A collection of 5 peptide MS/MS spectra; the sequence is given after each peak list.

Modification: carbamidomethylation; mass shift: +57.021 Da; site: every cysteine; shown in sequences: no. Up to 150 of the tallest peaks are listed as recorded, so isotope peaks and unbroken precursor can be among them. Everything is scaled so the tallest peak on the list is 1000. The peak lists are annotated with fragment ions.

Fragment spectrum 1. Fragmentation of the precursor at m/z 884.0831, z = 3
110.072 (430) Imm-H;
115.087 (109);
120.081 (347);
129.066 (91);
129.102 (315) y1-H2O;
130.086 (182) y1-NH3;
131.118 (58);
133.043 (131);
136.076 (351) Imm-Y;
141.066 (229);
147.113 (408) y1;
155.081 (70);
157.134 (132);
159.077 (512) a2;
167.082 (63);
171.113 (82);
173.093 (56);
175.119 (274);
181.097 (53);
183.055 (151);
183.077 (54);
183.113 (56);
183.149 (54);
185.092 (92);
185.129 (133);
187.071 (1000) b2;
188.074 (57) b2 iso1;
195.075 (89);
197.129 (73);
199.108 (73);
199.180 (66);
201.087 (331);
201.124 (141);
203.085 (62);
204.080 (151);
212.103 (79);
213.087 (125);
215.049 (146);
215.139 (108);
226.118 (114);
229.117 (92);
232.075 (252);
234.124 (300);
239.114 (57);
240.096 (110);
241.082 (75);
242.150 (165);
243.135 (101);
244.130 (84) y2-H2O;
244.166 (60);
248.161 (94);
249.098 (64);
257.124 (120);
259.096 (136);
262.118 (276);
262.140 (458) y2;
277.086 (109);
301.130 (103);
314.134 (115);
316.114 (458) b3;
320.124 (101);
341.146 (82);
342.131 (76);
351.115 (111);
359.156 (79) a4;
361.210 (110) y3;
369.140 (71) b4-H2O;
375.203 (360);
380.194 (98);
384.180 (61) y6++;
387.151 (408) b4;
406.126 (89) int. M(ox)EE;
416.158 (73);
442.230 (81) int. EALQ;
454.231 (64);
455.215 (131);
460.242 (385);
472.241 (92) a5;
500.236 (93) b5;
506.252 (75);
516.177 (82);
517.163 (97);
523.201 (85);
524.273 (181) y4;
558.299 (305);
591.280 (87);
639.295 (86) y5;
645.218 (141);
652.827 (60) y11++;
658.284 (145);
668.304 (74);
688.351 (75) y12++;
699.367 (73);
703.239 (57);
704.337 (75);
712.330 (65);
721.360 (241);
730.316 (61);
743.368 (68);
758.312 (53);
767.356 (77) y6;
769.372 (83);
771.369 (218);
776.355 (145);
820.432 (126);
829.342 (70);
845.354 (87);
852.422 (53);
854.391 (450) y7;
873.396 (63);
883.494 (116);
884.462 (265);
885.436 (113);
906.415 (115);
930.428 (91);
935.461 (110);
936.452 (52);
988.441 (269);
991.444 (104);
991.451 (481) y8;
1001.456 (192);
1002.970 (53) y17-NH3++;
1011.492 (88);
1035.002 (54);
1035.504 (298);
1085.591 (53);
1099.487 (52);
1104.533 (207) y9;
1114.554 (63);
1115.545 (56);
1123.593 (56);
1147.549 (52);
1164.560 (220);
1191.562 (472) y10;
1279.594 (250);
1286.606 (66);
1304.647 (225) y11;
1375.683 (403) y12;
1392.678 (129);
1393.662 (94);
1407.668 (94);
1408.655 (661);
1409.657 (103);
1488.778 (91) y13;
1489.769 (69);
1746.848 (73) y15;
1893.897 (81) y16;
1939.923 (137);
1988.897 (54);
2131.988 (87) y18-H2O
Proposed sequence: GEEALQQM(ox)EEIALSLHSQDYVDK at M+1 [99%]

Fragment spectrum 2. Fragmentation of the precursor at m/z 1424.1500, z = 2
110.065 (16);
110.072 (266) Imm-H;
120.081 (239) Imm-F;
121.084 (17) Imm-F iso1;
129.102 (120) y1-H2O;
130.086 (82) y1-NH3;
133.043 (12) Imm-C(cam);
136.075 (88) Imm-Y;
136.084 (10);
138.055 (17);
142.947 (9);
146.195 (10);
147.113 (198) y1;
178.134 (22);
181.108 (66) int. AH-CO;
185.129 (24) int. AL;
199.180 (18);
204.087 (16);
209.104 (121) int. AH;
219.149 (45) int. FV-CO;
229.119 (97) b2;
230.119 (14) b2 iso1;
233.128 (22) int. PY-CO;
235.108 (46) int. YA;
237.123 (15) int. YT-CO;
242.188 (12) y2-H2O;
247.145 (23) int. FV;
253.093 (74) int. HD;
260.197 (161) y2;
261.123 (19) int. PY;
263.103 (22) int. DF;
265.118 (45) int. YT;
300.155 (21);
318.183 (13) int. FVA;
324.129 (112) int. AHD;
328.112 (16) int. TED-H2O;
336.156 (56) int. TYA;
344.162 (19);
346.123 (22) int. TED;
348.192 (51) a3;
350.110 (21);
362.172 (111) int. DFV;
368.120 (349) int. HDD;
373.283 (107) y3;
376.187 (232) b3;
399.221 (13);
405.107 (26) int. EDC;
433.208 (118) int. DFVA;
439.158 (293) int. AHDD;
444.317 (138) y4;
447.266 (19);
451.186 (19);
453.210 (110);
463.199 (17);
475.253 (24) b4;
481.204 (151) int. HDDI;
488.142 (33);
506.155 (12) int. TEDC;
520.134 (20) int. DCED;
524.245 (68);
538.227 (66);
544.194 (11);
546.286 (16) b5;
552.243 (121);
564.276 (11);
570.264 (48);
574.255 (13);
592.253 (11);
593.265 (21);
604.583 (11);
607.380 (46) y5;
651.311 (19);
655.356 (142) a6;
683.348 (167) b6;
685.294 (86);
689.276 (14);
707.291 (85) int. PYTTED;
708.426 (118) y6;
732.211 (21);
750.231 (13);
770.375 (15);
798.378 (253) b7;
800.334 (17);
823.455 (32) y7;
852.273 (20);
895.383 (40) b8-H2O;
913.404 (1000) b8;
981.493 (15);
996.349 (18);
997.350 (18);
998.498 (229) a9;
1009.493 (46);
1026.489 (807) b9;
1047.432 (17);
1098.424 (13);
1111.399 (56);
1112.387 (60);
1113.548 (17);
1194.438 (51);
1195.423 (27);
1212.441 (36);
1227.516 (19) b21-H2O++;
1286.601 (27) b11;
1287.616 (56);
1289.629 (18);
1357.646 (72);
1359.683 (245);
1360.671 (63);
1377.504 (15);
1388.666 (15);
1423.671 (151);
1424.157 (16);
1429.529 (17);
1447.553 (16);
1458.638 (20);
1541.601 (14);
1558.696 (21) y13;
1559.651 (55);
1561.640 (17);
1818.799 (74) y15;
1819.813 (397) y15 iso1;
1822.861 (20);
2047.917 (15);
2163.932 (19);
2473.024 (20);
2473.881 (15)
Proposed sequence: IDFVAHDDIPYTTEDCEDTYALIK at M+3 [99%]

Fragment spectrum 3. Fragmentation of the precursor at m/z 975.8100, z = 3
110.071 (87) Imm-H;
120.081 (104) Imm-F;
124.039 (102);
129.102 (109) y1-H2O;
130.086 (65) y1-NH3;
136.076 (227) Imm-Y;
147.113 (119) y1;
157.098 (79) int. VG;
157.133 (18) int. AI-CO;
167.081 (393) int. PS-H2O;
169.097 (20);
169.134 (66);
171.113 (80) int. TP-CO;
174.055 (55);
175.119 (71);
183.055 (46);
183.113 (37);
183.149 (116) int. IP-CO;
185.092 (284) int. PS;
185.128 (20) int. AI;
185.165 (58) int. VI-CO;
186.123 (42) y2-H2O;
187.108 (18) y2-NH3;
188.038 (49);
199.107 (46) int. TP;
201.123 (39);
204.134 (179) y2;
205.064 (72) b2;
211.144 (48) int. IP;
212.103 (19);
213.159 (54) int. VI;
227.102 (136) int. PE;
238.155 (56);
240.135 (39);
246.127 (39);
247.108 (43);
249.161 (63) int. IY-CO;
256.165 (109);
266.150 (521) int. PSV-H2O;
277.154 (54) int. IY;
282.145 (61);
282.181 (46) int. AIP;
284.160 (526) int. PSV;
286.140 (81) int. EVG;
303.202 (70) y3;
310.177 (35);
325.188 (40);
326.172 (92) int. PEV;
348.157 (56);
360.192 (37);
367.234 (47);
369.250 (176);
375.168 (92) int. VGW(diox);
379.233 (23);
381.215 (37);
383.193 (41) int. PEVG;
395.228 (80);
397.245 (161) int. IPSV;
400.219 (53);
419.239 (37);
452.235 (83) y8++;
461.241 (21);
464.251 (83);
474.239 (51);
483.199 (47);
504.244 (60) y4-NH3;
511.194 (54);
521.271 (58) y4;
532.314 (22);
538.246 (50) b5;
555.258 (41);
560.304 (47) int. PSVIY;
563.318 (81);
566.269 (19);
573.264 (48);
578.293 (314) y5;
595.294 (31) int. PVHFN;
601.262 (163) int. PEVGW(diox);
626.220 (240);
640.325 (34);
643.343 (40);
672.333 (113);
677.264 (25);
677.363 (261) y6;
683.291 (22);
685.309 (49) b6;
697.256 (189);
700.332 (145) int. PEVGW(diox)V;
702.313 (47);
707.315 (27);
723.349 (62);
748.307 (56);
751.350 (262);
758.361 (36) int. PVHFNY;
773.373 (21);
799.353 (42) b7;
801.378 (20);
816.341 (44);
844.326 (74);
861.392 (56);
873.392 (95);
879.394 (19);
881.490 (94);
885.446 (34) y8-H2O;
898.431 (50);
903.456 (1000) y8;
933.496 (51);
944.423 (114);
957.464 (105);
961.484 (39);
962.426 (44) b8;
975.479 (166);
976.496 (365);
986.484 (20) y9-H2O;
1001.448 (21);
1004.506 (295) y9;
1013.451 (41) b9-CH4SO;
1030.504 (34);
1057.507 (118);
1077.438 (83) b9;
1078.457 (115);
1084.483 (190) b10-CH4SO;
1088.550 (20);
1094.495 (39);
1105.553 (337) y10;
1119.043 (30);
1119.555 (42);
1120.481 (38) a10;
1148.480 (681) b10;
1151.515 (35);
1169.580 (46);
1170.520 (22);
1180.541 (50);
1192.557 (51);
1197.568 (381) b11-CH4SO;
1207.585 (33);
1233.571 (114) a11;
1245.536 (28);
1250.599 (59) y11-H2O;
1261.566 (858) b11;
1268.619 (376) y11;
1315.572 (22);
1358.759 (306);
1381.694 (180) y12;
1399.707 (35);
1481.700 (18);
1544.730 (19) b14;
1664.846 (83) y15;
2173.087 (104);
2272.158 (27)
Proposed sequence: GM(ox)PVHFNYDAIPSVIYTTPEVGW(diox)VGK [90%]

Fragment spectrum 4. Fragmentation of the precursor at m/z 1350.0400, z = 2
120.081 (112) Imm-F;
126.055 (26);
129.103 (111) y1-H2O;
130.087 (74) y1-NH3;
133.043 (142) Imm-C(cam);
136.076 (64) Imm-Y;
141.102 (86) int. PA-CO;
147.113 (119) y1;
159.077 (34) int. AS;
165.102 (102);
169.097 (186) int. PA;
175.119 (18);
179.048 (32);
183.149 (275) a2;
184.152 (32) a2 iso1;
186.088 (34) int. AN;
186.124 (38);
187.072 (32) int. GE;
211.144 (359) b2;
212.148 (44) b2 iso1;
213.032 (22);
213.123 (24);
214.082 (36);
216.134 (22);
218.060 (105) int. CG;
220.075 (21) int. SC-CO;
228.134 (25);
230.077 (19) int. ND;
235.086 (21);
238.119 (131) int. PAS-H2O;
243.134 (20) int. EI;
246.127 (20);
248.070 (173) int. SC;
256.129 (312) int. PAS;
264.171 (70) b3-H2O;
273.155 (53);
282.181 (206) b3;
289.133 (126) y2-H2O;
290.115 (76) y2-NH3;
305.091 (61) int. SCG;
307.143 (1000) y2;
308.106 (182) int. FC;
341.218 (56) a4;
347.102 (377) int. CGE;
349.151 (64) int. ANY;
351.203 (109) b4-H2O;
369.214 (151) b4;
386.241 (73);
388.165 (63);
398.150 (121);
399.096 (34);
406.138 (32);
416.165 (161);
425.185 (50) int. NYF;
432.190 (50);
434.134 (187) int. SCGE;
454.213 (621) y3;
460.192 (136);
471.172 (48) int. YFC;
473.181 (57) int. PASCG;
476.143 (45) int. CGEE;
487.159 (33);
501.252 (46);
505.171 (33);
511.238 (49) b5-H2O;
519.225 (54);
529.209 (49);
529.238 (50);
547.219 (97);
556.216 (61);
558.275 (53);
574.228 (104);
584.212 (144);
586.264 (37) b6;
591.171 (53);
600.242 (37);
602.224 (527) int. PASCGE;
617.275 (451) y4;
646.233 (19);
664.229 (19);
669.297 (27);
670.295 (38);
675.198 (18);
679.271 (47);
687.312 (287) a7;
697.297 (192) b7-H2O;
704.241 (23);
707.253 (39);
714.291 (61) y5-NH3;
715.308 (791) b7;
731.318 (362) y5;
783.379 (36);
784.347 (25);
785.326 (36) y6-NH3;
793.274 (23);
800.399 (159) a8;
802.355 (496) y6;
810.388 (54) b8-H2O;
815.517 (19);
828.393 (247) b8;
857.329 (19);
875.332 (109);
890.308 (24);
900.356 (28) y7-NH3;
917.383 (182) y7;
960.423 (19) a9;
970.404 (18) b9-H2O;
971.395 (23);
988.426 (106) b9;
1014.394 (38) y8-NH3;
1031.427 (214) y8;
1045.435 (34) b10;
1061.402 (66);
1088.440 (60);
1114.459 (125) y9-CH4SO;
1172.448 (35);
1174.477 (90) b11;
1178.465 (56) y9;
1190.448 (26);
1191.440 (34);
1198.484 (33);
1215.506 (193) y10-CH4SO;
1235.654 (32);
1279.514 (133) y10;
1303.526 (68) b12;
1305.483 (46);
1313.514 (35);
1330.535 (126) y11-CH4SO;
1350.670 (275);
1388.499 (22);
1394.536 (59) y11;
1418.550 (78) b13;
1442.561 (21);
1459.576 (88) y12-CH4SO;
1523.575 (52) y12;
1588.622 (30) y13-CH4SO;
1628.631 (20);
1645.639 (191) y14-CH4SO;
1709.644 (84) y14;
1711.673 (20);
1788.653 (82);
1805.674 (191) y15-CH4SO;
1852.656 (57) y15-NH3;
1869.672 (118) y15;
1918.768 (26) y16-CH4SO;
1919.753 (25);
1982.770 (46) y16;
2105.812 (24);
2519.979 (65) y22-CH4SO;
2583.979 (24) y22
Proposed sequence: LPASCGEICGEEDTM(ox)NDANYFCK at M+2 [99%]

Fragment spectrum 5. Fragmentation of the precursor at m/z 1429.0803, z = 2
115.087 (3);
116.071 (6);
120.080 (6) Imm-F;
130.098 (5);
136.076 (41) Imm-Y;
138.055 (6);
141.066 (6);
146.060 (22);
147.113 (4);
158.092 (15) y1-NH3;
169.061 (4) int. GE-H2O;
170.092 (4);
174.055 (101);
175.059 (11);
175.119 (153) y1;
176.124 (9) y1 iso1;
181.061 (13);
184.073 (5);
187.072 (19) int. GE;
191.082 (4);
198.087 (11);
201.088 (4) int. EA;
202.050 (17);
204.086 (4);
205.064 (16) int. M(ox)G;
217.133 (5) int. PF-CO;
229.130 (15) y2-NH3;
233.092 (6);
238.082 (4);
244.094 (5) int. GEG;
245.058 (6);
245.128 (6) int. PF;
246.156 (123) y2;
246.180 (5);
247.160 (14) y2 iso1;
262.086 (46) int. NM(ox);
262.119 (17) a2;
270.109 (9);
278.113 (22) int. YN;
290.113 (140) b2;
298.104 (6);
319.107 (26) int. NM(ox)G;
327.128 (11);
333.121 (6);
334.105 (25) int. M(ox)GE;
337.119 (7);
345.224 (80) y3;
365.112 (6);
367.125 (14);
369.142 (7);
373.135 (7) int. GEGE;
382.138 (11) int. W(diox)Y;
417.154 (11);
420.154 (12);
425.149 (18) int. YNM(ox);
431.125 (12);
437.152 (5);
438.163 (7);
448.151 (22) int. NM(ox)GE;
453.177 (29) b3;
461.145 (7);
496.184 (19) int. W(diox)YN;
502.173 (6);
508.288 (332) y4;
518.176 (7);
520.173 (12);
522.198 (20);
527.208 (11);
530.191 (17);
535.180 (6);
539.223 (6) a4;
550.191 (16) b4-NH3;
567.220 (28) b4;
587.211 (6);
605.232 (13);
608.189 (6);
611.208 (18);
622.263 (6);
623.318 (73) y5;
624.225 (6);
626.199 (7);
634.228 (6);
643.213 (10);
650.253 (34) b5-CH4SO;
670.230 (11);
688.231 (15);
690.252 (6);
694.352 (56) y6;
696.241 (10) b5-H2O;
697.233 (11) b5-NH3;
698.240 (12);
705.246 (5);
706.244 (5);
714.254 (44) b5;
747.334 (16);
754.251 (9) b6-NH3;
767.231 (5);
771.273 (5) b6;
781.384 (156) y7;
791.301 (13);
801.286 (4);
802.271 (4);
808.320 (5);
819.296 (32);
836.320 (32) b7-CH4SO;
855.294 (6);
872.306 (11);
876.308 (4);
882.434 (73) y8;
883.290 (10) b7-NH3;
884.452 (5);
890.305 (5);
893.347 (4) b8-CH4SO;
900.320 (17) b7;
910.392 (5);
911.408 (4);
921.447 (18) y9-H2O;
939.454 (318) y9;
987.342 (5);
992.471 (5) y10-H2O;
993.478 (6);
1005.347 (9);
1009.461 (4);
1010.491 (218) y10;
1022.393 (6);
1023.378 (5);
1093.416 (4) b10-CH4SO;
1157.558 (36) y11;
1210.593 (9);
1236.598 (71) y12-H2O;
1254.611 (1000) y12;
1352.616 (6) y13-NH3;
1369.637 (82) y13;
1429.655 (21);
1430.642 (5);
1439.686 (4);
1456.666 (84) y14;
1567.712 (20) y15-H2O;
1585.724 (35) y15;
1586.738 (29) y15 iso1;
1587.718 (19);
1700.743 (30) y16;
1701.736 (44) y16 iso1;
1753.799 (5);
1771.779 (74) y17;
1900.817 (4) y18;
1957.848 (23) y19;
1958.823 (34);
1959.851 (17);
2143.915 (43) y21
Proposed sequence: AW(diox)YNM(ox)GEGEADESDPFAGTSADYVAR [90%]

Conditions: The study's record names Spodoptera frugiperda and Trichoplusia ni. Proteolysis was carried out with trypsin. Fragment peaks have been charge-reduced to 1+ wherever their charge could be determined.